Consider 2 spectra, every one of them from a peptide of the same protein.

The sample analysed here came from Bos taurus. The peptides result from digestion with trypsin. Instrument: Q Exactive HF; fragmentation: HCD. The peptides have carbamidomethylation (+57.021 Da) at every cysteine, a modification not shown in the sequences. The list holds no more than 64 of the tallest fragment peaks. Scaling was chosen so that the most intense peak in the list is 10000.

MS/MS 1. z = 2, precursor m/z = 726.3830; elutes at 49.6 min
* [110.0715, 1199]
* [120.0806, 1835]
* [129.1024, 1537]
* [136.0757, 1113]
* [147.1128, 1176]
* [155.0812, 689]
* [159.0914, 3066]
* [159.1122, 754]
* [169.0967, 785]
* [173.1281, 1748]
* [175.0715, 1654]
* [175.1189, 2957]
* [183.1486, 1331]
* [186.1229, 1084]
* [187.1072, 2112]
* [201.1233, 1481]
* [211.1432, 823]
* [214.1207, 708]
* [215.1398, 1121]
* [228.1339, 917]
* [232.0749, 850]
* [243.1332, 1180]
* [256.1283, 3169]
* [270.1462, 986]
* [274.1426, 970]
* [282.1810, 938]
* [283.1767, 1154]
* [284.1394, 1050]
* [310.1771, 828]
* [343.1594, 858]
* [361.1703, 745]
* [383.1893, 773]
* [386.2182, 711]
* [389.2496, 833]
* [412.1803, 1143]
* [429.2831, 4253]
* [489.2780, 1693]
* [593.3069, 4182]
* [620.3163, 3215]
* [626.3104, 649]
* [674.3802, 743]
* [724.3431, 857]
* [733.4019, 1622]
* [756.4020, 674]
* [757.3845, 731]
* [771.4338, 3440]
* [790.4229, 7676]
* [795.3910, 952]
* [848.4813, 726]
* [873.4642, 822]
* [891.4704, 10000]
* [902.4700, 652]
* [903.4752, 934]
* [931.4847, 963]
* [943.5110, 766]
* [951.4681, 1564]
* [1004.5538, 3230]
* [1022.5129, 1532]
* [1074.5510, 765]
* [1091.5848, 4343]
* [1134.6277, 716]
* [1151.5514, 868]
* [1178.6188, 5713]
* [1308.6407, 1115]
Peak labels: 175.1189 -> y1 +R; 489.2780 -> y4 +SNI; 620.3163 -> y5 +M; 733.4019 -> y6 +L; 790.4229 -> y7 +G; 891.4704 -> y8 +T; 1004.5538 -> y9 +L; 1091.5848 -> y10 +S; 1178.6188 -> y11 +S; 175.0715 -> b2 +SS; 274.1426 -> b3 +V; 361.1703 -> b4 +S; 873.4642 -> y8-H2O; 1074.5510 -> y10-NH3; 256.1283 -> b3-H2O; 343.1594 -> b4-H2O; 159.1122 -> int(SV-CO); 169.0967 -> int(SV-H2O); 173.1281 -> int(SL-CO); 187.1072 -> int(SV); 201.1233 -> int(SL); 215.1398 -> int(LT); 228.1339 -> int(NI)
Suggested sequence: SSVSSLTGLMSNIR
Posterior probability: 99%

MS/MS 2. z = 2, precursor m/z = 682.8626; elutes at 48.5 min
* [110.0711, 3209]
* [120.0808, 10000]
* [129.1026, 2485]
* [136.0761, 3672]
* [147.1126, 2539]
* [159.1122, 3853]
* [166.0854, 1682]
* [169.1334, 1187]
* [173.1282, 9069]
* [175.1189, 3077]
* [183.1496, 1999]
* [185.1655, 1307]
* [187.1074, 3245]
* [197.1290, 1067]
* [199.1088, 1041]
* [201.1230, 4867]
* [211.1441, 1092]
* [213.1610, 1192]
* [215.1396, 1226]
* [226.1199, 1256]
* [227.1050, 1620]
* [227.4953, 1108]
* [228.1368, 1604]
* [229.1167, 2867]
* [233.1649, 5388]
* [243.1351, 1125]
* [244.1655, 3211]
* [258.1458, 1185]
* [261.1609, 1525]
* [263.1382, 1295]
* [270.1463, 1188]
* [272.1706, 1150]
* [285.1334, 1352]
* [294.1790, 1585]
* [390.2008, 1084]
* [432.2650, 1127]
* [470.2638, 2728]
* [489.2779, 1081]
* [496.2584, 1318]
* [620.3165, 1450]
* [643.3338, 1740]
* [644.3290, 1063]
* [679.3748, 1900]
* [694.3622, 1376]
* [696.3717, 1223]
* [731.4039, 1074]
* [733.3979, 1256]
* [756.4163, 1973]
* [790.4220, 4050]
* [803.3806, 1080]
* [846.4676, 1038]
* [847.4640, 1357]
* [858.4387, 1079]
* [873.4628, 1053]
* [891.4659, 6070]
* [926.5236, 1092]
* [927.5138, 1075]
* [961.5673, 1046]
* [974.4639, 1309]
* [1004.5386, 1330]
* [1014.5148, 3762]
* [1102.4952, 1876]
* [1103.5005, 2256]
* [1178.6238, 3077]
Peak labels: 175.1189 -> y1 +R; 489.2779 -> y4 +SNI; 620.3165 -> y5 +M; 733.3979 -> y6 +L; 790.4220 -> y7 +G; 891.4659 -> y8 +T; 1004.5386 -> y9 +L; 1178.6238 -> y11 +SS; 187.1074 -> b2 +SV; 873.4628 -> y8-H2O; 858.4387 -> b9-H2O; 159.1122 -> a2
Suggested sequence: SVSSLTGLMSNIR
Posterior probability: 99%

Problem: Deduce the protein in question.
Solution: BPI fold containing family A, member 2C (BSP30C, Q0PH99).

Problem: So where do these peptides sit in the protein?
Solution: SSVSSLTGLMSNIR (187-200), SVSSLTGLMSNIR (188-200).

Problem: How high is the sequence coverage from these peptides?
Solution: Coverage = 14/251 residues = 6%.